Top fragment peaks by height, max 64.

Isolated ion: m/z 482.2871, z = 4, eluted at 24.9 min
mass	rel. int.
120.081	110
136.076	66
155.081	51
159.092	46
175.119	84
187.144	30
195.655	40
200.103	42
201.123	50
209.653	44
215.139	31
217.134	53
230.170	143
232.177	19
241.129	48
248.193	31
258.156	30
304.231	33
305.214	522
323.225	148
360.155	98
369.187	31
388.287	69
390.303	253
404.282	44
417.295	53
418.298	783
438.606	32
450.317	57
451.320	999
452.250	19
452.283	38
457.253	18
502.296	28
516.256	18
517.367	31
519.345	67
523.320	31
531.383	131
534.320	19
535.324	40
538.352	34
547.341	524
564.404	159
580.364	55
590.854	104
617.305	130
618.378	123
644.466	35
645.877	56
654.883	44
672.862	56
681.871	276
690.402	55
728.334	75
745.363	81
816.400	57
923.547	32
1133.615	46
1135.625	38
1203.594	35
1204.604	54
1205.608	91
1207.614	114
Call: (tmtpro)-LEAQTRPFDLK(tmtpro), very strong
Chemical formula: C75[13C]14H146N18[15N]4O24
Precursor mass error: -2.0 ppm
Backbone bonds with an ion: 7 of 10
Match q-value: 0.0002
Protein: Myosin-7 (Myh7, Q91Z83)
Location: 24-34
Organism: Mus musculus
Neutral mass: 1925.119 Da
Matched peaks: immonium F 120.081, int. AQ 200.103, int. TR 258.156, whole tag 305.214, int. PFD 360.155, a1 390.303, b1 418.298, y1 451.320, int. AQTR 457.253, b6(2+) 502.296, int. RPFD 516.256, a2 519.345, b2 547.341, y2 564.404, y7(2+) 590.854, b3 618.378, y8-18(2+) 645.877, y8(2+) 654.883, b9-18(2+) 672.862, b9(2+) 681.871, y9(2+) 690.402, y5 923.547

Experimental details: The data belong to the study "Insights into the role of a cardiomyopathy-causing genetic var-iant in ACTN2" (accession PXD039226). Sample: Mus musculus. Recorded for this sample: strain: C57BL/6J; material: embryonic heart ventricle; time: embryonic day 15.5; multiplexed genotypes: wild type and homozygous Actn2 p.Met228Thr (6 each). Peptides were generated by digestion with trypsin. Acquisition instrument: Q Exactive HF.